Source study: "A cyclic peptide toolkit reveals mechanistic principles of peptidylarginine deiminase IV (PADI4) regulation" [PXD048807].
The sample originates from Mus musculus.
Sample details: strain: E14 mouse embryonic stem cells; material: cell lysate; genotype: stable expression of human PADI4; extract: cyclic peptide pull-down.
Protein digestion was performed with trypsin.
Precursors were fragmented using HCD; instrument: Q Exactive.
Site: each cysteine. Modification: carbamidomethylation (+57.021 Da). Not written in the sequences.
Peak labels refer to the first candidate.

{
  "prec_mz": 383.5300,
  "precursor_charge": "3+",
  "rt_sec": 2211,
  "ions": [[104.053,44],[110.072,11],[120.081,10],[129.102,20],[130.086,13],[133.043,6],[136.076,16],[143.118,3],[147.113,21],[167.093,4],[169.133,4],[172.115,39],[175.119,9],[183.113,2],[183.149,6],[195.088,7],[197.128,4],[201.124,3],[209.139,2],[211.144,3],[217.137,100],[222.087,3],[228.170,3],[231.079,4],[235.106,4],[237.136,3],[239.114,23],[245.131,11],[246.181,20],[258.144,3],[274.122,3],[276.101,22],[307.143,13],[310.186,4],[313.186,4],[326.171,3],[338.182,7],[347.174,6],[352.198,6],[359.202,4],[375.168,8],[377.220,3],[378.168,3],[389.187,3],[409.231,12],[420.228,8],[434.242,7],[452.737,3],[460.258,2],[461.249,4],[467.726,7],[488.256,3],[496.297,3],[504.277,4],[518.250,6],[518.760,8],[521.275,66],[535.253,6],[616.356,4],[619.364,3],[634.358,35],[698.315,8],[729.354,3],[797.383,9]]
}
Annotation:
- 147.113: y1 +K
- 307.143: y2 +C
- 420.228: y3 +L
- 535.253: y4 +D
- 698.315: y5 +Y
- 797.383: y6 +V
- 467.726: y7++ +H
- 518.250: y8++ +T
- 352.198: b3 +LTH
- 729.354: b6 +VYD
- 129.102: y1-H2O
- 130.086: y1-NH3
- 197.128: b2-H2O
- 110.072: imm H
- 133.043: imm C(cam)
- 136.076: imm Y
Peptide call: LTHVYDLCK - 0.99
Modifications: only the fixed ones
Formula: C51H81N13O15S
Precursor mass error: -1.2 ppm
Share of listed intensity explained: 22%
Bonds covered: 8 of 8
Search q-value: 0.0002
Source protein: DNA-directed RNA polymerase II subunit RPB1 (Polr2a, P08775)
Protein positions: 141-149
Precursor neutral mass: 1147.568 Da
Order not shown by the fragments: none